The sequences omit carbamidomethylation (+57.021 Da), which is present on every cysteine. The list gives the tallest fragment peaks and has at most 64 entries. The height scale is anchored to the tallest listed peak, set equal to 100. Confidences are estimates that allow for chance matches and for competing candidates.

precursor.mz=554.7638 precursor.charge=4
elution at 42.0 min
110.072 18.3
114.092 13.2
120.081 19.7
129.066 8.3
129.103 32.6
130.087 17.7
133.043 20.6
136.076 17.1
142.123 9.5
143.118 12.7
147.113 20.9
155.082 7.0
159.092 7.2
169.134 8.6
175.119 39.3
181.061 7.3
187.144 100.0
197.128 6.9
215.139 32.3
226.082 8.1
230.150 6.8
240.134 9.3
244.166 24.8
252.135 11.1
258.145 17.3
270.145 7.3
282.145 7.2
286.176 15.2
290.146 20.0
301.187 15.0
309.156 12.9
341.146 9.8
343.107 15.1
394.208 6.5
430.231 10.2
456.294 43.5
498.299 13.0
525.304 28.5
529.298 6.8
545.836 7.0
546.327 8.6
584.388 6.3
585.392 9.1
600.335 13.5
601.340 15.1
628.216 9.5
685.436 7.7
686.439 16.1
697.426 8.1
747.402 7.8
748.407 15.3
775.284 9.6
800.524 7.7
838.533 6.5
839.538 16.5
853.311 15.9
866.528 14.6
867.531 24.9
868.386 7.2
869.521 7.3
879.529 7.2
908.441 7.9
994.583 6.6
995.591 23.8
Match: TITIAVPDKATHDGSSCGDDR [60%] or other [40%]
Observed mass: 2215.026 Da
Peak annotations: {"imm(H)": 110.072, "imm(C(cam))": 133.043, "y1": 175.119, "a2": 187.144, "b2-18": 197.128, "b2": 215.139, "TIA internal": 286.176, "y2": 290.146, "KAT internal": 301.187, "y8": 853.311}

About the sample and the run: Source species: Mus musculus. Conditions of this sample: strain: C57BL/6J; material: isolated lung alveolar type 2 cells; genotype: Sftpc I73T knock-in with Emc3 deletion in AT2 cells (I73T/CreERT;Emc3 flox/flox). The protease here was trypsin. Mass spectrometer Q Exactive HF, fragmentation HCD.